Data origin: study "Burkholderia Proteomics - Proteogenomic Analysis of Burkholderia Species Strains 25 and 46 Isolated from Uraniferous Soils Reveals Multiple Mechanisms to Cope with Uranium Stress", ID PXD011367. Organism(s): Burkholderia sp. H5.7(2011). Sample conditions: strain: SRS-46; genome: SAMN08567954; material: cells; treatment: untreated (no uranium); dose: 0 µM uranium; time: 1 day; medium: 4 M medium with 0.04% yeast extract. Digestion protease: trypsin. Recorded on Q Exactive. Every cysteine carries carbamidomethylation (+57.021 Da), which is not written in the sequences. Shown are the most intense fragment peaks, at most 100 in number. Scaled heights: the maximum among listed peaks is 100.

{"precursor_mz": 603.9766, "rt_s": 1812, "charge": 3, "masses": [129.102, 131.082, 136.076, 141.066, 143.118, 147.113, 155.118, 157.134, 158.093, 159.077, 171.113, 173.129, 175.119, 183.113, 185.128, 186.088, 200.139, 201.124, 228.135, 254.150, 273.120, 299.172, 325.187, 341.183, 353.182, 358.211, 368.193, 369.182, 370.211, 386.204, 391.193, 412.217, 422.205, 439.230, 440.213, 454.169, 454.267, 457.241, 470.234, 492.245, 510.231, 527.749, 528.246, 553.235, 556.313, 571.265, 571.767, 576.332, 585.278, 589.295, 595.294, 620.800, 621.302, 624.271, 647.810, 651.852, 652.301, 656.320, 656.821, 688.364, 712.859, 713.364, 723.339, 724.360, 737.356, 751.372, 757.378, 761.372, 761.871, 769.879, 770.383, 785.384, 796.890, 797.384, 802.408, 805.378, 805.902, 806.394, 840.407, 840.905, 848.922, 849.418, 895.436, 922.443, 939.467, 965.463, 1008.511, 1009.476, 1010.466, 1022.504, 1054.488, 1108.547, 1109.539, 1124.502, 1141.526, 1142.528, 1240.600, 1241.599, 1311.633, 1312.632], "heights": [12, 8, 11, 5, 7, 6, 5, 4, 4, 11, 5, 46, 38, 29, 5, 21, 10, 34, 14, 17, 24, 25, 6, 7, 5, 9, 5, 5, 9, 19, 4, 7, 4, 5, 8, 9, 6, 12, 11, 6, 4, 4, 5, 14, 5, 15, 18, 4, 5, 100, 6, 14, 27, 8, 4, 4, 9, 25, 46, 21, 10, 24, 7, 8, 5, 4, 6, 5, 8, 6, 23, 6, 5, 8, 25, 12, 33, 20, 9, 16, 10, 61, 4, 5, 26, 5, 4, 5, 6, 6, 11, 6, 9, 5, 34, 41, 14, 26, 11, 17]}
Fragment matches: [(175.119, "y(1) +R"), (391.193, "y(3) +TD"), (492.245, "y(4) +T"), (589.295, "y(5) +P"), (688.364, "y(6) +V"), (802.408, "y(7) +N"), (939.467, "y(8) +H"), (470.234, "y(8)^2+"), (1054.488, "y(9) +D"), (527.749, "y(9)^2+"), (1141.526, "y(10) +S"), (571.265, "y(10)^2+"), (1240.600, "y(11) +V"), (620.800, "y(11)^2+"), (1311.633, "y(12) +A"), (656.320, "y(12)^2+"), (712.859, "y(13)^2+ +L"), (769.879, "y(14)^2+ +N"), (848.922, "y(16)^2+ +SA"), (201.124, "b(2) +IS"), (386.204, "b(4) +AN"), (1008.511, "b(10)"), (158.093, "y(1)-NH3"), (273.120, "y(2)-NH3"), (785.384, "y(7)-NH3"), (922.443, "y(8)-NH3"), (1124.502, "y(10)-NH3"), (647.810, "y(12)-NH3^2+"), (761.372, "y(14)-NH3^2+"), (796.890, "y(15)-NH3^2+"), (840.407, "y(16)-NH3^2+"), (183.113, "b(2)-H2O"), (254.150, "b(3)-H2O"), (368.193, "b(4)-H2O"), (369.182, "b(4)-NH3"), (173.129, "a(2)"), (358.211, "a(4)"), (131.082, "int SA-CO"), (141.066, "int SA-H2O"), (143.118, "int AV-CO"), (157.134, "int LA-CO"), (159.077, "int SA"), (171.113, "int AV"), (185.128, "int LA"), (186.088, "int AN"), (200.139, "int NL-CO"), (228.135, "int NL"), (299.172, "int ANL"), (370.211, "int ANLA"), (412.217, "int NVPT"), (454.169, "int SDHN"), (528.246, "y(9)^2+ isotope"), (571.767, "y(10)^2+ isotope"), (761.871, "y(14)-NH3^2+ isotope"), (840.905, "y(16)-NH3^2+ isotope"), (1142.528, "y(10) isotope")]
Sequence: ISANLAVSDHNVPTTDR, probability 99%
Modified residues: none | Formula: C75H124N24O28 | Monoisotopic mass: 1808.9017 Da | Share of listed intensity explained: 62% | Cleavages seen: 15 of 16 | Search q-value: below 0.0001 | Measured neutral mass: 1808.908 Da | Order taken from the database: T15-D16